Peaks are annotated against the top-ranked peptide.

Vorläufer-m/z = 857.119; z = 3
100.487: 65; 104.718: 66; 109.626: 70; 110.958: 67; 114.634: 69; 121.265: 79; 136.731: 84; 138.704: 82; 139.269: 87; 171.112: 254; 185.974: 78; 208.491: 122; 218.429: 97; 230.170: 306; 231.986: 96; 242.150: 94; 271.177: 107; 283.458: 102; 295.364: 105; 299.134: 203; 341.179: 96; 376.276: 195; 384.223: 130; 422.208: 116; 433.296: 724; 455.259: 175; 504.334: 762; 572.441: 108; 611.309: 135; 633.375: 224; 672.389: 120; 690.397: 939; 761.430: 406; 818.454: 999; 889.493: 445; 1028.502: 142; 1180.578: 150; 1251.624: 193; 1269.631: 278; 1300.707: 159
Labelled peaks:
  376.28 y1
  433.30 y2
  504.33 y3
  633.38 y4
  690.40 y5
  761.43 y6
  818.45 y7
  889.49 y8
  1300.71 y13
  171.11 b2
  242.15 b3
  1269.63 b14
  672.39 y5-H2O
  1251.62 b14-H2O
  299.13 int(PSGG)
  230.17 whole tag
Hits:
1. LGASTSAVATHTTAPSGGLAGAGEAGK(+229.16) - 90%
PTMs: a TMT 6/10/11-plex tag on K27 | Chemical formula: C105[13C]4H182N31[15N]O39 | Calculated mass: 2568.3346 Da | Matched intensity: 72% | Backbone bonds with an ion: 11 of 26 | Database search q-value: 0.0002 | Source protein: Coronin (CORO1B, A0ABI8A6A9) | Position in protein: 573-599

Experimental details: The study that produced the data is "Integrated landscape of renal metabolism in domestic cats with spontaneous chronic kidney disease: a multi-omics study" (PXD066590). Sample origin: Felis catus. Experimental condition: material: kidney cortex. enzyme=trypsin. Mass spectrometer: Orbitrap Fusion Lumos.